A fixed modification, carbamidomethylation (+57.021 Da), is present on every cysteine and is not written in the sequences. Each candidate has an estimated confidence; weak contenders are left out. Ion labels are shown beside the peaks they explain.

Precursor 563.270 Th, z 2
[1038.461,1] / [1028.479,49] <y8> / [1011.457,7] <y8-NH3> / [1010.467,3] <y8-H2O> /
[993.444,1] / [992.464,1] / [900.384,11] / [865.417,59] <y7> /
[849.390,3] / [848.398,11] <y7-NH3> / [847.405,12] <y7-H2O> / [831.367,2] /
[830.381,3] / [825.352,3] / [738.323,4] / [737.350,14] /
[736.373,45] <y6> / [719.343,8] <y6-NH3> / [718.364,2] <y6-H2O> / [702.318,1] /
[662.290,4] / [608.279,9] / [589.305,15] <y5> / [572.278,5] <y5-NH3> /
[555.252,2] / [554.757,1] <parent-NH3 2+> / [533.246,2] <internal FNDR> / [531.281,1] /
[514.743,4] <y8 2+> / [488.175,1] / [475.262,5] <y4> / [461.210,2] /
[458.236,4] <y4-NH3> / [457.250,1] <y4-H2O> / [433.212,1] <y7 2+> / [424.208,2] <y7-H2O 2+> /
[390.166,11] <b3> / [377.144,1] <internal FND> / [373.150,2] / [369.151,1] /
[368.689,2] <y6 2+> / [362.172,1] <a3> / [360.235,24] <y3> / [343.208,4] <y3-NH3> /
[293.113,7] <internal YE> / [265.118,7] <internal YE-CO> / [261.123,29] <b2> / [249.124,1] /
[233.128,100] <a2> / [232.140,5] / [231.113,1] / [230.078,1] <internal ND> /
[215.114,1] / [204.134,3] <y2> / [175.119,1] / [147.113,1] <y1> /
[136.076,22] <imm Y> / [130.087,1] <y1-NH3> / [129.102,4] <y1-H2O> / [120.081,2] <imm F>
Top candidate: PYEFNDRGK (very strong)
Formula: C50H72N14O16; Intensity explained: 86%; Bonds covered: 8 of 8; Order taken from the database: none

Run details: Experimental condition: run type: standard. Fragmentation: HCD. These are synthetic peptides, not a digest.